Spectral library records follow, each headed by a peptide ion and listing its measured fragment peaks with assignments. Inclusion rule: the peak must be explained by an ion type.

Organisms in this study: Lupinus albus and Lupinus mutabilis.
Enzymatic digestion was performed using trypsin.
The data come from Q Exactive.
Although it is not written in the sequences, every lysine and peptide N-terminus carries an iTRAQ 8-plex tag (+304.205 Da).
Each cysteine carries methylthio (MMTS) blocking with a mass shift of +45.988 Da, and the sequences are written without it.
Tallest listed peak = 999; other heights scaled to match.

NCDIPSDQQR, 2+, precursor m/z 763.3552
175.121; 341 = y1 | 286.150; 62 = y2-NH3 | 300.117; 66 = internal PSD | 305.211; 210 = tag ion | 317.147; 43 = y5²⁺ |
419.250; 574 = b1 | 428.175; 99 = internal PSDQ | 431.238; 864 = y3 | 683.277; 999 = b3 | 713.324; 190 = y6-NH3 |
730.350; 805 = y6 | 754.839; 296 = precursor-NH3²⁺ | 796.361; 498 = b4 | 843.433; 957 = y7 | 958.459; 163 = y8 |
1095.460; 202 = b7 | 1107.450; 247 = y9
Chance of being right: 99%

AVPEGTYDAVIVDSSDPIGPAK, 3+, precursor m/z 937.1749
136.078; 277 = Imm-Y | 183.147; 207 = internal PI-CO | 211.144; 67 = internal PI | 305.211; 204 = tag ion | 376.250; 393 = b1 |
443.788; 241 = y6²⁺ | 447.322; 63 = a2 | 451.318; 569 = y1 | 475.318; 999 = b2 | 522.355; 78 = y2 |
619.409; 395 = y3 | 663.263; 319 = internal PEGTYD | 676.428; 749 = y4 | 701.408; 84 = b4 | 859.482; 158 = b6 |
886.566; 842 = y6 | 1022.533; 62 = b7 | 1137.571; 217 = b8 | 1208.608; 551 = b9 | 1290.667; 160 = y10 |
1307.672; 495 = b10 | 1389.737; 80 = y11
Chance of being right: 99%

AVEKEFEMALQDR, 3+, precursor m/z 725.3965
175.121; 999 = y1 | 273.122; 56 = y2-NH3 | 290.149; 106 = y2 | 305.213; 296 = tag ion | 376.250; 889 = b1 |
475.318; 375 = b2 | 518.834; 157 = b4²⁺ | 583.356; 362 = b5²⁺ | 602.327; 278 = y5 | 604.362; 369 = b3 |
656.888; 143 = b6²⁺ | 719.392; 307 = precursor-H2O³⁺ | 721.411; 473 = b7²⁺ | 733.371; 478 = y6 | 785.917; 480 = y10²⁺ |
822.450; 432 = b9²⁺ | 841.432; 123 = y11-H2O²⁺ | 844.397; 130 = y7-H2O | 850.436; 301 = y11²⁺ | 862.404; 282 = y7 |
899.969; 534 = y12²⁺ | 1000.534; 293 = b12²⁺ | 1009.476; 492 = y8 | 1120.510; 132 = y9-H2O | 1138.522; 360 = y9
Chance of being right: 99%